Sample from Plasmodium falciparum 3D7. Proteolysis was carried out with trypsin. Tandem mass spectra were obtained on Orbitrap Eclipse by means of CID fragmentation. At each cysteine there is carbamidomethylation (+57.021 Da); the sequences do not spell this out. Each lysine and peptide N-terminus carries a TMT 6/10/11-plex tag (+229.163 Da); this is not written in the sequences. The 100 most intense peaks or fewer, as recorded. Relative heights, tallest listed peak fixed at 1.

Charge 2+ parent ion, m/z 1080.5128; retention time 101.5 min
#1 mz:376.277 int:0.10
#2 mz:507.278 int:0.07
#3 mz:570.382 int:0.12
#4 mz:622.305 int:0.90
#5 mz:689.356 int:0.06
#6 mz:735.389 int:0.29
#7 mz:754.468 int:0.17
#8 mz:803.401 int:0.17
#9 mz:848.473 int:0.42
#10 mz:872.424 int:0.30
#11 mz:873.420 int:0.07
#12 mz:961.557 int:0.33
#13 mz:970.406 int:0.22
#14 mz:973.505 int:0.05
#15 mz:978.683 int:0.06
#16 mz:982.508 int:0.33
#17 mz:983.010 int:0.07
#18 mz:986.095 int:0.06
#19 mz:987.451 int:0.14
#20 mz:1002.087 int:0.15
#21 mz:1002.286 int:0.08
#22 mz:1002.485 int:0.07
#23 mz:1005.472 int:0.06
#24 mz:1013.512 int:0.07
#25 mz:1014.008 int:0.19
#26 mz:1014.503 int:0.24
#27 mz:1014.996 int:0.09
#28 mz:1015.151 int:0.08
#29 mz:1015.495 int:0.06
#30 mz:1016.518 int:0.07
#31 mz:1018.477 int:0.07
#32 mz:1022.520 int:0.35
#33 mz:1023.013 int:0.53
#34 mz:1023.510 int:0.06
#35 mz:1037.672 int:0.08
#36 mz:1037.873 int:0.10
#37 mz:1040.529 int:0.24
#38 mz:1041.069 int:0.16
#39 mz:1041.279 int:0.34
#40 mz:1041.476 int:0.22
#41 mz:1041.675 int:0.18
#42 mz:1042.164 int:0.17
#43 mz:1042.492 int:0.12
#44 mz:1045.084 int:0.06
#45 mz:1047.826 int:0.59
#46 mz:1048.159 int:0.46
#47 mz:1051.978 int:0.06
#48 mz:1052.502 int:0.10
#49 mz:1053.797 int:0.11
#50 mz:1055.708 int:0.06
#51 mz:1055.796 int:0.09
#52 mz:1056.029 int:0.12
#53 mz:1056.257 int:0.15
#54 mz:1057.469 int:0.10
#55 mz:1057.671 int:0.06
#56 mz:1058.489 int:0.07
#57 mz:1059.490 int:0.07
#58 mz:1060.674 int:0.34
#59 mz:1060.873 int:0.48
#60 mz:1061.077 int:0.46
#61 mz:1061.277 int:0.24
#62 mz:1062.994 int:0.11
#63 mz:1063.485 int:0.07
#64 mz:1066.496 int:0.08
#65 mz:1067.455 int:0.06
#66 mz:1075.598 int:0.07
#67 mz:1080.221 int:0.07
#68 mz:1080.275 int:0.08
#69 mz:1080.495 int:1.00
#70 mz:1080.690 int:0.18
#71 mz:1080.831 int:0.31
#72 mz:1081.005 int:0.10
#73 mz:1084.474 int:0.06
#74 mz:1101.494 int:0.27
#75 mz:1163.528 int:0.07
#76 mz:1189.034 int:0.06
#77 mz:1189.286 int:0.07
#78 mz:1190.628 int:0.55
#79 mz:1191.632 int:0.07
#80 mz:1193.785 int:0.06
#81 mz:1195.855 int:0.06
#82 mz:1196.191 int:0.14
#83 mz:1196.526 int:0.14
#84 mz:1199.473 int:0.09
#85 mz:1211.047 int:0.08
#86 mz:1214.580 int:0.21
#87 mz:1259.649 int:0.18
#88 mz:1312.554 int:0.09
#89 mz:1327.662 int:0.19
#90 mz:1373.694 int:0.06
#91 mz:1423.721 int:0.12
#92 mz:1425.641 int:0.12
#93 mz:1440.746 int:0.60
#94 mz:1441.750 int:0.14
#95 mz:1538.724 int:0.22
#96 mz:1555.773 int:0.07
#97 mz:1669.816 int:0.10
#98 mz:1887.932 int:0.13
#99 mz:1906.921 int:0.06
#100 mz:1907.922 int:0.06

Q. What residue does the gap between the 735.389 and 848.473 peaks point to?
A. Taking the difference yields 113.084, in agreement with leucine or isoleucine (L/I), residue mass 113.084.

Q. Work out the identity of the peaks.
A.
y6: 689.356
y7: 803.401
y8: 970.406
y10: 1199.473
y11: 1312.554
y12: 1425.641
y13: 1538.724
b2: 507.278
b3: 622.305
b4: 735.389
b5: 848.473
b6: 961.557
b7: 1075.598
b8: 1190.628
y8-H3PO4: 872.424
y9-H3PO4: 987.451
y10-H3PO4: 1101.494
y11-H3PO4: 1214.580
y12-H3PO4: 1327.662
y13-H3PO4: 1440.746
y14-H3PO4: 1555.773
y15-H3PO4: 1669.816
b9-H3PO4: 1259.649
b10-H3PO4: 1373.694
b15-H3PO4: 1887.932
y8-H3PO4 M+1: 873.420
b8 M+1: 1191.632
y13-H3PO4 M+1: 1441.750

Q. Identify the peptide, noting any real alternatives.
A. YNDILLNDS[Phospho]NSANLER (very high)

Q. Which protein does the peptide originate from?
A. CRAL/TRIO domain-containing protein, putative (PF3D7_0626400, C6KTA0), residues 343 to 358.

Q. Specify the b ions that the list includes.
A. b2, b3, b4, b5, b6, b7 and b8.

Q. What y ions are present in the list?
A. y6, y7, y8, y10, y11, y12 and y13.

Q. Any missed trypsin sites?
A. No missed cleavages.